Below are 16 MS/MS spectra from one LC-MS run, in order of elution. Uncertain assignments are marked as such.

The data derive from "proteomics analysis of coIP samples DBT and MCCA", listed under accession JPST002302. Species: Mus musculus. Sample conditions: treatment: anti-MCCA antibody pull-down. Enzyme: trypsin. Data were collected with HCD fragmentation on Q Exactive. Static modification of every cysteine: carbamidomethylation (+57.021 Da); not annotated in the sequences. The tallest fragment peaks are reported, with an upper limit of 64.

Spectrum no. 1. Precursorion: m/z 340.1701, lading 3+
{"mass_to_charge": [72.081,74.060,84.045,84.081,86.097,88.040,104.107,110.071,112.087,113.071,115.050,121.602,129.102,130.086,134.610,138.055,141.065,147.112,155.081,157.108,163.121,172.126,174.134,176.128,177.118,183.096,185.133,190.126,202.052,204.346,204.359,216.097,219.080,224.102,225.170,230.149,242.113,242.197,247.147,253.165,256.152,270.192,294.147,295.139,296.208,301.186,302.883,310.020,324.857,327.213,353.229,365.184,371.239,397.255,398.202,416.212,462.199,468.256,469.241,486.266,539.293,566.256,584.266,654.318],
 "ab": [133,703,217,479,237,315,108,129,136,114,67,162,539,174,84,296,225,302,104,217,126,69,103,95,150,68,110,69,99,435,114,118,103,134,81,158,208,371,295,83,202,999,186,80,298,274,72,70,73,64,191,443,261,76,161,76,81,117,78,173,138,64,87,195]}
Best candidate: not identified

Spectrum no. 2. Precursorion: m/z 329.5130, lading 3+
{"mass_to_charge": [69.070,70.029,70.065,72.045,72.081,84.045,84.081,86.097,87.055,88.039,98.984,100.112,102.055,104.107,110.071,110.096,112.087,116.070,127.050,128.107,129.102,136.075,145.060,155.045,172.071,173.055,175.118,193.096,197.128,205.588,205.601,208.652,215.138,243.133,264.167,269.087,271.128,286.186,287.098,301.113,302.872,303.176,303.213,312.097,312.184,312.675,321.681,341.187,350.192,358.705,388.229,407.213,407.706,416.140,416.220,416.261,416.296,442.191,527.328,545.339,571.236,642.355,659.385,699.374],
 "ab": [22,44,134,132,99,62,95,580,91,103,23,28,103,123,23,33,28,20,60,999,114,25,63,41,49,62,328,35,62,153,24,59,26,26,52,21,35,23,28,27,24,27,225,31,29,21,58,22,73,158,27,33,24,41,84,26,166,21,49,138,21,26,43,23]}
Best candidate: [Acetyl]-LDGNEIKR 90%
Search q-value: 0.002
Residues whose order the peaks leave open: none
Assigned peaks: 128.107 a1; 86.097 immonium L/I; 175.118 y1; 303.213 y2; 416.296 y3; 358.705 y6++; 545.339 y4; 88.039 immonium D; 102.055 immonium E; 84.081 immonium K-NH3; 87.055 immonium N; 416.220 y7++; 350.192 y6-NH3++; 145.060 int(DG-CO); 84.045 immonium E-H2O; 173.055 int(DG); 208.652 y3++; 321.681 y5-NH3++; 264.167 y4-H2O++; 527.328 y4-H2O; 172.071 int(GN); 659.385 y5; 416.140 int(DGNE); 271.128 b2; 407.213 y7-H2O++; 112.087 immonium R-NH3; 287.098 int(DGN); 301.113 int(GNE); 642.355 y5-NH3; 243.133 a2; 407.706 y7-NH3++; 286.186 y2-NH3; 699.374 y6-NH3; 442.191 b4; 571.236 b5

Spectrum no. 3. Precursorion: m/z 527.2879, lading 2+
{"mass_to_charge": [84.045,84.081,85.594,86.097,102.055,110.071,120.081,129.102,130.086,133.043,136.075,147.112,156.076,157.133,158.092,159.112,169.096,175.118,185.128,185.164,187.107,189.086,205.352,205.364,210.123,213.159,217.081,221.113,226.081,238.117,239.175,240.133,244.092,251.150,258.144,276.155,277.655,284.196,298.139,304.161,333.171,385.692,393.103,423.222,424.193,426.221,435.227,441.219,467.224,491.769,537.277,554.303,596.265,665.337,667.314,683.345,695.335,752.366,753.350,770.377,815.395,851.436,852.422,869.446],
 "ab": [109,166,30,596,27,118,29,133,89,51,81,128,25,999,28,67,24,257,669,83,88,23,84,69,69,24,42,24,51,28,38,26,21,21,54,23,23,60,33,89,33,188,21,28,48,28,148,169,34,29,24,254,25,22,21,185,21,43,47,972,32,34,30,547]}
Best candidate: ALVSQ[Deamidated]LHER 99%
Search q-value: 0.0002
Residues whose order the peaks leave open: none
Assigned peaks: 157.133 a2; 770.377 y6; 185.128 b2; 86.097 immonium L/I; 869.446 y7; 175.118 y1; 554.303 y4; 385.692 y6++; 683.345 y5; 441.219 y3; 435.227 y7++; 110.071 immonium H; 84.045 immonium E-H2O; 304.161 y2; 187.107 int(VS); 185.164 int(LV-CO); 159.112 int(VS-CO); 284.196 b3; 424.193 y3-NH3; 753.350 y6-NH3; 752.366 y6-H2O; 217.081 int(SQ[Deamidated]); 467.224 int(SQ[Deamidated]LH); 851.436 y7-H2O; 333.171 y5-H2O++; 852.422 y7-NH3; 491.769 y8++; 158.092 y1-NH3; 426.221 y7-H2O++; 102.055 immonium E; 537.277 y4-NH3; 169.096 int(VS-H2O); 213.159 int(LV); 277.655 y4++; 189.086 int(SQ[Deamidated]-CO); 665.337 y5-H2O; 251.150 int(LH)

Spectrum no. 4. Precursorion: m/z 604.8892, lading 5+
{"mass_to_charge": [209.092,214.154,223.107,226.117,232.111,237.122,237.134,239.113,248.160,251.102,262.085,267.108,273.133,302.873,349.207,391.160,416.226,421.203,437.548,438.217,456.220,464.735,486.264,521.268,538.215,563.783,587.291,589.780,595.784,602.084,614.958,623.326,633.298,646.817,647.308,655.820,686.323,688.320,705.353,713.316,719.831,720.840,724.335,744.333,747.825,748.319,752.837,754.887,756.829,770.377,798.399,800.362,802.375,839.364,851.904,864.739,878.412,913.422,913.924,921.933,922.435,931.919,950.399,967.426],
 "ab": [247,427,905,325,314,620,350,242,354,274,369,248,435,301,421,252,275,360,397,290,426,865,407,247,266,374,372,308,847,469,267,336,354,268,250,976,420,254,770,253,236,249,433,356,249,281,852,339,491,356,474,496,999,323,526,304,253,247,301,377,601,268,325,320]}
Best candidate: KNWVERN[Deamidated]SYSCSVVHEGLHNHHTTK 70% / KN[Deamidated]WVERNSYSCSVVHEGLHNHHTTK 25%
Localization is not certain.
Assigned peaks under the best match: 655.820 y11++; 223.107 int(SY-CO); 464.735 b7++; 705.353 y12++; 922.435 y16++ M+1; 756.829 b12++; 798.399 y14++; 456.220 b7-NH3++; 349.207 y3; 486.264 y4; 437.548 y11+++; 921.933 y16++; 587.291 y10++; 248.160 y2; 633.298 b10++; 237.134 int(VH); 754.887 y13++; 623.326 y5; 226.117 b2-NH3; 589.780 b9++; 864.739 y22+++; 913.924 y16-NH3++ M+1; 748.319 b12-NH3++; 251.102 int(SY); 646.817 y11-H2O++; 614.958 y16+++; 713.316 b11++; 878.412 y15++; 647.308 y11-NH3++; 747.825 b12-H2O++; 267.108 int(HE); 913.422 y16-NH3++; 239.113 int(HT)

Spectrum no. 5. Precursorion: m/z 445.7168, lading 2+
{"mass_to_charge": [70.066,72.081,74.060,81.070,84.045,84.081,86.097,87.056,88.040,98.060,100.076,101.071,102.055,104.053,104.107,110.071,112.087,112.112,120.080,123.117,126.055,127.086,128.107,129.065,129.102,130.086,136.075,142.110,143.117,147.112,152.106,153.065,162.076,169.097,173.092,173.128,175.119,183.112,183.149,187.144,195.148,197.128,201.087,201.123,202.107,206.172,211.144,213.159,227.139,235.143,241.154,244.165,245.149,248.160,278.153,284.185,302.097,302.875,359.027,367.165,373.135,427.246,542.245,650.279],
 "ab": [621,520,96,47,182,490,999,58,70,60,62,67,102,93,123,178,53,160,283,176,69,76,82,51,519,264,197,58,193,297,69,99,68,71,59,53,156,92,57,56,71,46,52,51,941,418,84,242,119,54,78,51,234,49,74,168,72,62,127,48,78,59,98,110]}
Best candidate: [Delta:H(2)C(2)]-LTDADAMK 50%
Assigned peaks: 86.097 immonium L/I; 129.102 y1-H2O; 84.081 immonium K-NH3; 147.112 y1; 130.086 y1-NH3; 213.159 a2; 112.112 a1; 650.279 y6; 542.245 b5; 74.060 immonium T; 104.053 immonium M; 241.154 b2; 373.135 int(DADA); 278.153 y2; 302.097 int(DAD); 88.040 immonium D; 367.165 y7-H2O++

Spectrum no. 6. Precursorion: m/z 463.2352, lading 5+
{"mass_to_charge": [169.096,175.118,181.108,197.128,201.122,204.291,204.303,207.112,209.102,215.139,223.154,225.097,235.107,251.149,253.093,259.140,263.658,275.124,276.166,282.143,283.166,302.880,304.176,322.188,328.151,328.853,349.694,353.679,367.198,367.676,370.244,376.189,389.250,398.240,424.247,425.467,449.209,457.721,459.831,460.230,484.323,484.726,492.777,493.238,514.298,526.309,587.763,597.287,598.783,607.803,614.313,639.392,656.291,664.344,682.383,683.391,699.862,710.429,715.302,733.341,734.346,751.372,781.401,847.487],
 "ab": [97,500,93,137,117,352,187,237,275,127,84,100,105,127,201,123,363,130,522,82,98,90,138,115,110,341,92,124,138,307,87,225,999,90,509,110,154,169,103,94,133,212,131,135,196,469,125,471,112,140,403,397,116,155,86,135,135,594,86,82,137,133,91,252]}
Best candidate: [Delta:H(2)C(2)]-KSGVTDHYALDDHHALHLTR 90%
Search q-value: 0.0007
Residues whose order the peaks leave open: K1-V4, T5-D6
Assigned peaks: 389.250 y3; 710.429 y6; 276.166 y2; 424.247 y7++; 175.118 y1; 597.287 b6-NH3; 526.309 y4; 614.313 b6; 639.392 y5; 263.658 y4++; 328.853 y8+++; 367.676 b7-NH3++; 209.102 int(HA); 847.487 y7; 207.112 int(YA-CO); 376.189 b7++; 484.726 b9-NH3++; 253.093 int(DH); 457.721 b8++; 664.344 y11++; 449.209 b8-NH3++; 607.803 y10++; 367.198 y9+++; 197.128 int(LT-H2O); 734.346 b7-NH3; 699.862 y12++; 493.238 b9++; 751.372 b7; 492.777 y8++; 275.124 int(HH); 215.139 int(LT); 251.149 int(LH); 259.140 y2-NH3; 201.122 int(VT); 656.291 b12-NH3++; 322.188 int(HAL); 598.783 b11-NH3++; 235.107 int(YA); 459.831 precursor-NH3^5; 225.097 int(DH-CO); 283.166 y7+++; 181.108 int(HA-CO); 781.401 y13++; 398.240 b4; 370.244 a4; 223.154 int(LH-CO); 282.143 b3-NH3; 733.341 b13++

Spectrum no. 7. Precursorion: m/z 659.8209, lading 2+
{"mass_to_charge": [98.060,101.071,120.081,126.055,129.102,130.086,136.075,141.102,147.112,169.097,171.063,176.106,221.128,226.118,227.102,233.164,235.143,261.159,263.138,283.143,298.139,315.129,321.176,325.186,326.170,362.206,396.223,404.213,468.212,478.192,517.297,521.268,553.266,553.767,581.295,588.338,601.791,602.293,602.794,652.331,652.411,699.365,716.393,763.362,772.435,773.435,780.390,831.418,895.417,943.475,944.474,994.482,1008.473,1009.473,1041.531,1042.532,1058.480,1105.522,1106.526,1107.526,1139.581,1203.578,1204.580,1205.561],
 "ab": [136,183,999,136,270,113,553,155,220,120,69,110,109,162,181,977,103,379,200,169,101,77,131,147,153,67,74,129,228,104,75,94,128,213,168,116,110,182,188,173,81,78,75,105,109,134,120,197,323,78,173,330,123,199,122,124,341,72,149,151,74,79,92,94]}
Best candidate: IFYN[Deamidated]QAIM[Oxidation]SSK 98%
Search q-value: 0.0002
Residues whose order the peaks leave open: I1-F2
Assigned peaks: 120.081 immonium F; 233.164 a2; 136.075 immonium Y; 261.159 b2; 1058.480 y9; 994.482 y9-CH4SO; 895.417 y8; 129.102 y1-H2O; 468.212 y4; 147.112 y1; 831.418 y8-CH4SO; 101.071 immonium Q; 652.331 y6; 581.295 y5; 321.176 y3; 404.213 y4-CH4SO; 780.390 y7; 130.086 y1-NH3; 763.362 y7-NH3; 478.192 int(YN[Deamidated]QA); 315.129 int(N[Deamidated]QA); 716.393 y7-CH4SO; 517.297 y5-CH4SO; 396.223 a3

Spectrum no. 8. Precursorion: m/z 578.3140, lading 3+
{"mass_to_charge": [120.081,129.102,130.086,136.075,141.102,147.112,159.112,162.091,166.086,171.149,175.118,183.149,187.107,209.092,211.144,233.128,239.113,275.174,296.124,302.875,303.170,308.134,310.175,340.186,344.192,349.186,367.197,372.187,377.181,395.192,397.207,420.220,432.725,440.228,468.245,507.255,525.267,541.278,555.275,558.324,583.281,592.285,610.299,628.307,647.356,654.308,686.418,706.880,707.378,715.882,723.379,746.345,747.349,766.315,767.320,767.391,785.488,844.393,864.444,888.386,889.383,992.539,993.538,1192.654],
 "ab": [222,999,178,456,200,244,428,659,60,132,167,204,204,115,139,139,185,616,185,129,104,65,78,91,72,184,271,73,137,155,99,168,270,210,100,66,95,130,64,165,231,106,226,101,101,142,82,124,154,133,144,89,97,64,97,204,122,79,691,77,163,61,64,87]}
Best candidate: [Delta:H(2)C(2)]-IYHTSIKPLEQSYK 85%
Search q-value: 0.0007
Residues whose order the peaks leave open: I1-Y2
Assigned peaks: 129.102 y1-H2O; 864.444 y7; 275.174 a2; 136.075 immonium Y; 432.725 y7++; 147.112 y1; 610.299 b5-H2O; 440.228 b3; 183.149 int(PL-CO); 767.391 y6; 239.113 int(HT); 130.086 y1-NH3; 707.378 y12-H2O++ M+1; 723.379 b6-H2O; 654.308 y5; 211.144 int(PL); 715.882 y12++; 541.278 b4; 706.880 y12-H2O++; 303.170 b2; 628.307 b5; 647.356 y11++; 468.245 int(PLEQ); 397.207 y3; 525.267 y4; 340.186 int(PLE); 1192.654 y10; 310.175 y2; 507.255 y4-H2O; 555.275 int(PLEQS); 993.538 y8 M+1; 992.539 y8

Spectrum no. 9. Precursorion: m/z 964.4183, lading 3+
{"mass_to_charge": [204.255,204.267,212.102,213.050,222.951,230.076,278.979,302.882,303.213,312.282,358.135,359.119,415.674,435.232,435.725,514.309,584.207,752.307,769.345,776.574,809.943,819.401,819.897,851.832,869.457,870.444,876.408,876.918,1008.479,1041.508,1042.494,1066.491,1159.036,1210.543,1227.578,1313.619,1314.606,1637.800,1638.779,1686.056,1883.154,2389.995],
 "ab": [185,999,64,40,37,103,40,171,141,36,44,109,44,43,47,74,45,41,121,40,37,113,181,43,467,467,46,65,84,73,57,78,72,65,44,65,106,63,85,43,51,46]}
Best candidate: NDQDTWDYTNPNLSGQGDPGSN[Deamidated]PNKR 20% / NDQDTWDYTNPNLSGQ[Deamidated]GDPGSNPNKR 10% / NDQDTWDYTNPNLSGQGDPGSNPN[Deamidated]KR 5%
Localization is not certain.
Assigned peaks under the best match: 870.444 y8; 819.897 y16++; 303.213 y2; 359.119 int(DQD); 1314.606 y13; 230.076 b2; 1638.779 y16; 1066.491 y20++; 514.309 y4; 1210.543 y12-NH3; 876.918 y17++; 1042.494 y10; 435.725 y8++; 1227.578 y12; 358.135 b3; 213.050 b2-NH3

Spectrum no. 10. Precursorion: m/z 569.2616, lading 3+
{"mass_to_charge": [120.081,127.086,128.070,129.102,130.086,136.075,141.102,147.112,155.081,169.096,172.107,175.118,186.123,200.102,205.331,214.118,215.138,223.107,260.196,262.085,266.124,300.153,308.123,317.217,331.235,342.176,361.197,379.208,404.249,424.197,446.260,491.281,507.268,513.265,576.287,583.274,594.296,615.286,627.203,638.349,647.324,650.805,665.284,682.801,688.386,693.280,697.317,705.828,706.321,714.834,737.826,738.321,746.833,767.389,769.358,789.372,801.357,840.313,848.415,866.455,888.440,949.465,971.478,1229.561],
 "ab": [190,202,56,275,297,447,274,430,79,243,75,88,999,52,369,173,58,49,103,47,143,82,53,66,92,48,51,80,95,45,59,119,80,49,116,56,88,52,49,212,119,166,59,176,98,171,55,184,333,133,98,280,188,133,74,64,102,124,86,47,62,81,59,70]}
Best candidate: NVQAEEM[Oxidation]VEFSSGLK, carrying a sodium ion in place of a proton (+21.982 Da) at an undetermined site 90%
Assigned peaks: 186.123 a2; 147.112 y1; 130.086 y1-NH3; 738.321 y13-NH3++; 129.102 y1-H2O; 638.349 y6; 120.081 immonium F; 746.833 y13++; 682.801 y12++; 214.118 b2; 693.280 b6; 650.805 y12-CH4SO++; 767.389 y7; 714.834 y13-CH4SO++; 840.313 b7; 491.281 y5; 260.196 y2; 737.826 y13-H2O++; 404.249 y4; 172.107 int(QA-CO); 1229.561 y11-CH4SO; 317.217 y3; 665.284 a6; 200.102 int(QA); 342.176 b3; 866.455 y8

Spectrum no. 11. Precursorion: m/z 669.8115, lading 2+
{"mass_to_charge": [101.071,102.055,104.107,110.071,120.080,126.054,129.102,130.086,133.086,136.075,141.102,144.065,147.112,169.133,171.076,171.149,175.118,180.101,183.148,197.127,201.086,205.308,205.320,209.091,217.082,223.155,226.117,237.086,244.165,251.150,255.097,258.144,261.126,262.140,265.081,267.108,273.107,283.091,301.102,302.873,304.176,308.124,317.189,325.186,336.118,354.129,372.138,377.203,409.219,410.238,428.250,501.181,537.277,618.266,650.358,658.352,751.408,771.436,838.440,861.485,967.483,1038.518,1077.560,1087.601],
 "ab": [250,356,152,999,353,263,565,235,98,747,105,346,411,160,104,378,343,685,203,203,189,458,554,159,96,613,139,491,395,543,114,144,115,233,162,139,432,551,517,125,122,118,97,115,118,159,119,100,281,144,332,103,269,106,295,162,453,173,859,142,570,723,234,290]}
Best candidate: [Acetyl]-EEAESTLQSFR 70%
Assigned peaks: 838.440 y7; 1038.518 y9; 967.483 y8; 283.091 b2-H2O; 301.102 b2; 751.408 y6; 273.107 a2; 102.055 immonium E; 120.080 immonium F; 144.065 a1; 175.118 y1; 650.358 y5; 409.219 y3; 537.277 y4; 101.071 immonium Q; 354.129 b3-H2O; 304.176 y2-H2O; 372.138 b3; 501.181 b4

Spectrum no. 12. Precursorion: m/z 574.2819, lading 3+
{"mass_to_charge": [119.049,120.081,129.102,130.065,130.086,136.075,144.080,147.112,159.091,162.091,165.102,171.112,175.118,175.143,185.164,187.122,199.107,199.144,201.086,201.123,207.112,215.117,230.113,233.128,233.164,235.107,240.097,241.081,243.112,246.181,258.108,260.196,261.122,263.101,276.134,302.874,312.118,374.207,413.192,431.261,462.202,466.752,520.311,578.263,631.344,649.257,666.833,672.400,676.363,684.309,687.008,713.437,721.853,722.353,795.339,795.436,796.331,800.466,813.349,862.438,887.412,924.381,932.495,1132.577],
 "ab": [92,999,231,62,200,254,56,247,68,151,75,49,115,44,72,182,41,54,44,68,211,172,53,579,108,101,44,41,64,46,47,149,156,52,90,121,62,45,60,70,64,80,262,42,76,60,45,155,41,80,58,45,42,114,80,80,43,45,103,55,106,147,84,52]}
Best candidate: [Acetyl]-AFQEAAEHFQPYIK 80%
Assigned peaks: 120.081 immonium F; 233.128 a2; 520.311 y4; 136.075 immonium Y; 147.112 y1; 129.102 y1-H2O; 130.086 y1-NH3; 261.122 b2; 260.196 y2; 722.353 y12-NH3++; 276.134 int(FQ); 932.495 y7; 466.752 y7++; 795.436 y6; 631.344 y5-NH3; 243.112 b2-H2O; 413.192 int(HFQ); 230.113 int(QE-CO); 1132.577 y9; 258.108 int(QE); 666.833 y11++; 374.207 int(PYI); 240.097 int(QE-H2O); 201.086 int(EA); 721.853 y12-H2O++

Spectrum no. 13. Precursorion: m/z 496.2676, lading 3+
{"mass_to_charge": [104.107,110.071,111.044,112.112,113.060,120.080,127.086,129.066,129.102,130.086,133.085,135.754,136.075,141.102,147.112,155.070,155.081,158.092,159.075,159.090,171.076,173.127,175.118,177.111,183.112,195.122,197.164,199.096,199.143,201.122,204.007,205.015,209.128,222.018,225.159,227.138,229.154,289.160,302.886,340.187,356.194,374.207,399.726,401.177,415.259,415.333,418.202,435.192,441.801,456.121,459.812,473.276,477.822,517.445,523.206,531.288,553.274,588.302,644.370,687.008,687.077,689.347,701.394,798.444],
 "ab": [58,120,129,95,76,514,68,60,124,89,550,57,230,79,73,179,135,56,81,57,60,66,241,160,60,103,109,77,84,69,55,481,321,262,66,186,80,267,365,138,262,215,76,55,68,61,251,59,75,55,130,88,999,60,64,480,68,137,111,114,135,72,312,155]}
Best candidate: [Delta:H(2)C(2)]-VTFVDTPGIIENR 85%
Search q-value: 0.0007
Residues whose order the peaks leave open: V1-T2
Assigned peaks: 120.080 immonium F; 531.288 y4; 209.128 b2-H2O; 701.394 y6; 289.160 y2; 356.194 b3-H2O; 418.202 y3; 175.118 y1; 374.207 b3; 227.138 b2; 798.444 y7; 588.302 b5; 644.370 y5; 473.276 b4; 199.143 a2; 399.726 y7++; 689.347 b6; 158.092 y1-NH3; 401.177 y3-NH3

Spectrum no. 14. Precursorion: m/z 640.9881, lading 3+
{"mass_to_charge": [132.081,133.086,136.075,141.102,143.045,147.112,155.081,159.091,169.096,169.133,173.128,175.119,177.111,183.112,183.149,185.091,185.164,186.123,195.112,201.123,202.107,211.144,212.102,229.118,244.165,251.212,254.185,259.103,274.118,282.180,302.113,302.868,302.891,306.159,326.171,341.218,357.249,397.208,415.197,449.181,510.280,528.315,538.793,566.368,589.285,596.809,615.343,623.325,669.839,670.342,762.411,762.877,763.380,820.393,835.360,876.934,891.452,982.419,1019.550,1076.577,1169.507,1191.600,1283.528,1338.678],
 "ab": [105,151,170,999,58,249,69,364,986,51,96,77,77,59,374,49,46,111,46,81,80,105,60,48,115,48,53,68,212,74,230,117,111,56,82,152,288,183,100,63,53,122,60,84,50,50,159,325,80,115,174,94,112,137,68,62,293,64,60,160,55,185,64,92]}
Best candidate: [Delta:H(2)C(2)]-AAIDWFDGKEFSGNPIK 85%
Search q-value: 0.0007
Residues whose order the peaks leave open: A1-A2, G13-N14, P15-I16
Assigned peaks: 141.102 a2; 169.096 b2; 183.149 int(PI-CO); 159.091 immonium W; 891.452 y8; 357.249 y3; 147.112 y1; 302.113 int(DW); 274.118 int(DW-CO); 1191.600 y11; 397.208 b4; 762.411 y7; 1076.577 y10; 615.343 y6; 820.393 y14++; 528.315 y5; 670.342 y12++ M+1; 763.380 y13++ M+1; 186.123 int(GK); 211.144 int(PI); 415.197 int(IDW); 762.877 y13++; 1338.678 y12; 201.123 int(ID-CO); 669.839 y12++; 282.180 b3; 259.103 int(SGN); 449.181 int(DWF); 876.934 y15++; 212.102 int(NP); 1019.550 y9; 538.793 y10++; 510.280 y9++; 254.185 a3; 229.118 int(ID)

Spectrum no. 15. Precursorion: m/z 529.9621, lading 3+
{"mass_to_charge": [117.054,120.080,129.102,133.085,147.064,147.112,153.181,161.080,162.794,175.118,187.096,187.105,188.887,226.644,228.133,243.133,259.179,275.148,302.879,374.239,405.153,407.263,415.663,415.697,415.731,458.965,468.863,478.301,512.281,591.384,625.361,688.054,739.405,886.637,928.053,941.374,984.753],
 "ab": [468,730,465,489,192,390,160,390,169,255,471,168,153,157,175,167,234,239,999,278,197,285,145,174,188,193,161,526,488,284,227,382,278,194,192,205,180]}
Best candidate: [Delta:H(2)C(2)]-RIESLNEEIAFLK 80%
Assigned peaks: 120.080 immonium F; 478.301 y4; 512.281 b4; 129.102 y1-H2O; 147.112 y1; 407.263 y3; 591.384 y5; 739.405 b6; 625.361 b5

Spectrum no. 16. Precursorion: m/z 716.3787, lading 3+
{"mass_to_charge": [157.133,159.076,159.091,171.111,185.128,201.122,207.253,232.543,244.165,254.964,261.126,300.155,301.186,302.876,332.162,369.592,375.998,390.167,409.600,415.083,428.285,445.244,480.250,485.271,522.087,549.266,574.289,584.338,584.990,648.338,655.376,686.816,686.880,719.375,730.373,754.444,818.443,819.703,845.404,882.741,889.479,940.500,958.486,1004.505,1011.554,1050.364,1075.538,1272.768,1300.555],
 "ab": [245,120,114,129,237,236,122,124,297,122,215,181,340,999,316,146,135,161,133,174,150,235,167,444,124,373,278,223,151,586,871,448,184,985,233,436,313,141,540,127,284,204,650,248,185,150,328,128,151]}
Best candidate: unknown